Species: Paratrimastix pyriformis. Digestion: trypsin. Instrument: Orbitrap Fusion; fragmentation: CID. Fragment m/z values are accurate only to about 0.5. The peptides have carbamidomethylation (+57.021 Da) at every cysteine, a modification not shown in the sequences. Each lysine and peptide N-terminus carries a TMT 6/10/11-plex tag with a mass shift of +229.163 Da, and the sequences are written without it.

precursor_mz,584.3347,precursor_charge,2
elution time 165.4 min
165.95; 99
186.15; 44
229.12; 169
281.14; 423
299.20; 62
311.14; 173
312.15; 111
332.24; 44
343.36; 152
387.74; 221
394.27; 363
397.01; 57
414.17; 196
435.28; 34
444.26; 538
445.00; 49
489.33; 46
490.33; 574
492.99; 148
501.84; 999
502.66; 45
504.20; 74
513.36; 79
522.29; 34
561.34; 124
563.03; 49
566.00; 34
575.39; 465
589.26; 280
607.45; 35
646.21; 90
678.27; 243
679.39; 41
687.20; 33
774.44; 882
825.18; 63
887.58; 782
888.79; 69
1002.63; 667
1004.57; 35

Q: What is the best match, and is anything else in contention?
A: LFVGQLDF (very strong)

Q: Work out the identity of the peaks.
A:
- 165.95: y1
- 281.14: y2
- 394.27: y3
- 522.29: y4
- 678.27: y6
- 343.36: b1
- 490.33: b2
- 589.26: b3
- 646.21: b4
- 774.44: b5
- 887.58: b6
- 1002.63: b7
- 504.20: y4-H2O
- 561.34: a3
- 575.39: parent-H2O++
- 679.39: y6 13C